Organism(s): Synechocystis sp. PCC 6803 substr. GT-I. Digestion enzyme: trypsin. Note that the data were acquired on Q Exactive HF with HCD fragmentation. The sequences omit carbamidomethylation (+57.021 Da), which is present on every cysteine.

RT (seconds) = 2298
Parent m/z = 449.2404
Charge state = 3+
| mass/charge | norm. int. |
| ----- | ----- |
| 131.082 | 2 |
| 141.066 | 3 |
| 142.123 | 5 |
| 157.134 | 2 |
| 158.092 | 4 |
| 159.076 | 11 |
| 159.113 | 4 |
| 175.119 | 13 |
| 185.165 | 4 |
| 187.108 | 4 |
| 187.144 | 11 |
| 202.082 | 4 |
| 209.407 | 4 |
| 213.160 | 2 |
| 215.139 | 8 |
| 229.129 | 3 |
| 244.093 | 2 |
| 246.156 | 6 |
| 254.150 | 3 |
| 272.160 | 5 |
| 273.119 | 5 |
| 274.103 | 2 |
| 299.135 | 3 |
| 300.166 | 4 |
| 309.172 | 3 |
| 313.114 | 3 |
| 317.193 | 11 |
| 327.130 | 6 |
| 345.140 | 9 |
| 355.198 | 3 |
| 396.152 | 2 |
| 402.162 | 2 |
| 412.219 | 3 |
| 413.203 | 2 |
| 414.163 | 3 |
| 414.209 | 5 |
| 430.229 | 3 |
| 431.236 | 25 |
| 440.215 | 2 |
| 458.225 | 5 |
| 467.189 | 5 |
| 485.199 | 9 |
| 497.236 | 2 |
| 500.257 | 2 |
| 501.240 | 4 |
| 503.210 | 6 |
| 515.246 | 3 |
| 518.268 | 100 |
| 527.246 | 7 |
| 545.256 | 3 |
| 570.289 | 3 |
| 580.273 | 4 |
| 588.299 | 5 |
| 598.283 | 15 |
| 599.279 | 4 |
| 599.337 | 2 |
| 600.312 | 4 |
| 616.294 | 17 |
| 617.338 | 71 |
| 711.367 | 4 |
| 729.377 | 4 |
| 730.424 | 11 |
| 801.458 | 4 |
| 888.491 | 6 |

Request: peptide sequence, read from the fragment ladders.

Converting the precursor at m/z 449.2404 (3+) to neutral mass gives 1344.699 Da.

y fragments, read from the C-terminus, starting with one water and one proton (19.018):
y1 175.119: +156.101 = R
y2 246.156: +71.037 = A
y3 317.193: +71.037 = A
y4 431.236: +114.043 = N
y5 518.268: +87.032 = S
y6 617.338: +99.070 = V
y7 730.424: +113.086 = L/I
y8 801.458: +71.034 = A
y9 888.491: +87.033 = S
End of the y ladder to MH+: 457.22 = a gap, not read here

The b series is read from the N-terminus and starts from a proton (1.007):
b2 215.139: +214.132 = possibly L/I + T
b3 272.160: +57.021 = G
b? 458.225: +186.065 = possibly W, or A + D, or E + G
b? 545.256: +87.031 = S
b? 616.294: +71.038 = A
b? 729.377: +113.083 = L/I

Reading, N- to C-terminus: <214.132>G<186.065>SALVSNAAR (unresolved stretches are given as masses). Leu and Ile weigh the same, so both are written L.

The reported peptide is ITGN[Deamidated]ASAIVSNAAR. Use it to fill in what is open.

Gap 214.132 -> IT (214.132)
Gap 186.065 -> N[Deamidated]A (186.064)
Its calculated mass is 1344.700 Da, and the precursor gives 1344.699.

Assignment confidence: 98%
Annotation:
ion	m/z
internal TG-28	131.08
internal TG-18	141.07
y1-17	158.09
internal TG	159.08
internal VS-28	159.11
y1	175.12
internal IV-28	185.17
internal VS	187.11
a2	187.14
internal SN	202.08
internal IV	213.16
b2	215.14
y2-17	229.13
internal GN[Deamidated]A	244.09
y2	246.16
b3-18	254.15
b3	272.16
internal SNA	273.12
internal TGN[Deamidated]	274.10
y3-17	300.17
y6^2	309.17
y3	317.19
internal TGN[Deamidated]A	345.14
y4-17	414.21
a5	430.23
y4	431.24
b5-18	440.22
b5	458.23
y5-18	500.26
y5-17	501.24
y5	518.27
b6-18	527.25
b6	545.26
a7	588.30
b7-18	598.28
y6-17	600.31
b7	616.29
y6	617.34
b8-18	711.37
b8	729.38
y7	730.42
y8	801.46
y9	888.49